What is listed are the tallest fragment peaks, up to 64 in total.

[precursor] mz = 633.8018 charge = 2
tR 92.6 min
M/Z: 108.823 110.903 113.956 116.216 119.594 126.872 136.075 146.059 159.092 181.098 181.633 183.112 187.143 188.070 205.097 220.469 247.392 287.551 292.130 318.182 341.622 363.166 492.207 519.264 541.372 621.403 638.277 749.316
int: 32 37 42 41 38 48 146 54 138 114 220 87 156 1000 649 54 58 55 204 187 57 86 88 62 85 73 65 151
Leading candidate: YQAEEQVTLW
Confidence: confident, 99%
Mods: none
Formula: C58H83N13O19
Mass error: -3.0 ppm
Explained intensity: 41%
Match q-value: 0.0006
Cleavage: one end was not made by the enzyme
Matched peaks:
* 205.10 = y1+
* 318.18 = y2+
* 292.13 = b2+
* 363.17 = b3+
* 492.21 = b4+
* 749.32 = b6+
* 136.08 = imm. Y
* 159.09 = imm. W

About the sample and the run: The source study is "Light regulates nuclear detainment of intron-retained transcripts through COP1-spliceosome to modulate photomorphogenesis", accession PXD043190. In terms of species, the sample is from Arabidopsis thaliana. Experimental condition: genotype: DCS1 overexpression (YFP tag); treatment: immunoprecipitation bait DCS1 (YFP tag). Proteolysis was carried out with trypsin. Mass spectrometer Orbitrap Fusion, fragmentation HCD.